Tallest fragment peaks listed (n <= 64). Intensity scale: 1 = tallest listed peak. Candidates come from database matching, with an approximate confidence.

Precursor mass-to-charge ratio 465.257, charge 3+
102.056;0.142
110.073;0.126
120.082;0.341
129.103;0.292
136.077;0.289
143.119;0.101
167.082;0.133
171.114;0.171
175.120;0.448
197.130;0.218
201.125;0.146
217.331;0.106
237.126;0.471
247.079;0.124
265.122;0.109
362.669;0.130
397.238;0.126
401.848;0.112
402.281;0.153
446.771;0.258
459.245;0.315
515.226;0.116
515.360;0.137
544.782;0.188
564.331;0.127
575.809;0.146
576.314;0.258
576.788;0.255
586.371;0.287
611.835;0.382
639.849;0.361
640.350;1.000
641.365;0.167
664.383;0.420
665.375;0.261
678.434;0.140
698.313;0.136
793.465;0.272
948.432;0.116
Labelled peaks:
- 175.12: y1 +R
- 402.28: y3 +VK
- 515.36: y4 +I
- 678.43: y5 +Y
- 793.47: y6 +D
- 397.24: y6(2+)
- 446.77: y7(2+) +V
- 698.31: b6-H2O
- 459.25: precursor-H2O(3+)
- 102.06: imm. E
- 136.08: imm. Y
Interpretation: QMEIVDYIVKR
How sure: very high
Modified residues: none; Theoretical neutral mass: 1392.7435 Da; Backbone bonds with an ion: 6 of 10; Taxon: Acididesulfobacillus acetoxydans; Observed mass: 1392.749 Da; Residues whose order the peaks leave open: Q1-I4, V9-K10

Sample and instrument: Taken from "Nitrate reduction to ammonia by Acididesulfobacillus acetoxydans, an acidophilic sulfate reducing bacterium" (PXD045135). The sample comes from Acididesulfobacillus acetoxydans. Sample conditions: strain: DSM 29876; material: cells; medium: anoxic basal medium with glycerol and yeast extract; time: mid-exponential phase; treatment: nitrate as electron acceptor (20 mM nitrate). Protease used: trypsin. Instrument and fragmentation method: Orbitrap Exploris 480, HCD.